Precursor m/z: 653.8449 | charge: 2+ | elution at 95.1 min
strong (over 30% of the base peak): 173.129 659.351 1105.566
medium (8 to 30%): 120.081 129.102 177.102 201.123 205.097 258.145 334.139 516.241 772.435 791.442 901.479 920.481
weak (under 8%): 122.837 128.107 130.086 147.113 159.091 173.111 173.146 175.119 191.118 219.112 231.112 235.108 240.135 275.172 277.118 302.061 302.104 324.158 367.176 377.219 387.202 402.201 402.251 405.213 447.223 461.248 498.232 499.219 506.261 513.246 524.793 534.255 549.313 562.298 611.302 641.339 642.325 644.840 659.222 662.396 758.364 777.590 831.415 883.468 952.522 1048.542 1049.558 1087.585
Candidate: (-17.03)-QFKEELFNLR, probability 0.90
Modifications: cyclisation to pyroglutamate on the N-terminus
Theoretical neutral mass: 1305.6717 Da
Mass error: +2.7 ppm
Explained intensity: 13%
Backbone bonds with an ion: 7 of 9
Measured neutral mass: 1305.675 Da
Ion assignments: 120.081 imm. F, 175.119 y(1), 231.112 a(2), 387.202 b(3), 402.251 y(3), 498.232 b(4)-H2O, 499.219 b(4)-NH3, 516.241 b(4), 524.793 y(8)²⁺, 549.313 y(4), 644.840 parent-H2O²⁺, 662.396 y(5), 758.364 b(6), 791.442 y(6), 920.481 y(7)
Likely also present: SIGFEIPTWQK (2+), giving 147.113 y(1), 201.123 b(2), 258.145 b(3), 275.172 y(2), 405.213 b(4), 461.248 y(3), 534.255 b(5), 562.298 y(4), 659.351 y(5), 772.435 y(6), 901.479 y(7), 1048.542 y(8), 1105.566 y(9)

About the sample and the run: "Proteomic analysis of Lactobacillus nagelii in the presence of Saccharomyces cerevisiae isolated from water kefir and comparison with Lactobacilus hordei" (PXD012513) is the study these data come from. Sample conditions: organism: Liquorilactobacillus hordei; strain: TMW 1.1822; material: whole culture cells; treatment: none (single culture); time: 10 hour; medium: water kefir medium. Protease for the digest: trypsin. Instrument = Q Exactive HF; fragmentation = HCD.